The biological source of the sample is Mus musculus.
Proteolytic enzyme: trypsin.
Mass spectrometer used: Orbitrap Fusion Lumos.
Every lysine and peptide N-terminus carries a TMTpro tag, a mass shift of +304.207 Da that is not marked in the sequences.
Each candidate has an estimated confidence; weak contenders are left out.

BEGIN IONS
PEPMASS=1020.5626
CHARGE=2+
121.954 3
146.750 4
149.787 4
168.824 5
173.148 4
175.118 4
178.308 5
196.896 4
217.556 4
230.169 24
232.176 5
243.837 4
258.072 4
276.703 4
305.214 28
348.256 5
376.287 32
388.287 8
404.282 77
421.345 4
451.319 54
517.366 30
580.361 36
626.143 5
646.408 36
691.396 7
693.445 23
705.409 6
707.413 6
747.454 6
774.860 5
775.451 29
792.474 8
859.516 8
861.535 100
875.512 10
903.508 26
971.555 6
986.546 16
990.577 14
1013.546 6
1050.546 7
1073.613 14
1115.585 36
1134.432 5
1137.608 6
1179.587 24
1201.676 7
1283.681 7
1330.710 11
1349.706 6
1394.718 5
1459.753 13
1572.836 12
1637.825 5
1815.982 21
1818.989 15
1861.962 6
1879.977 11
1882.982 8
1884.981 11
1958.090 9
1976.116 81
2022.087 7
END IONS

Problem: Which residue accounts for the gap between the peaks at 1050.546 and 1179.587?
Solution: Peak-to-peak difference 129.041; matches glutamate (E), residue mass 129.043.

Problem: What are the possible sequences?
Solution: VIEEQM[Oxidation]EPALEK (prob. 0.99)

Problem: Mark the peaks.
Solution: 451.319 is y1, 580.361 is y2, 693.445 is y3, 861.535 is y5, 990.577 is y6, 1137.608 is y7, 1394.718 is y9, 404.282 is b1, 517.366 is b2, 646.408 is b3, 775.451 is b4, 903.508 is b5, 1050.546 is b6, 1179.587 is b7, 747.454 is y4-NH3, 1073.613 is y7-CH4SO, 1201.676 is y8-CH4SO, 1330.710 is y9-CH4SO, 1459.753 is y10-CH4SO, 1572.836 is y11-CH4SO, 986.546 is b6-CH4SO, 1115.585 is b7-CH4SO, 1283.681 is b9-CH4SO, 376.287 is a1, 875.512 is a5, 305.214 is tag ion

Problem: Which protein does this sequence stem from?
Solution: Leucine-rich PPR motif-containing protein, mitochondrial (Lrpprc, Q6PB66), residues 1223 to 1234.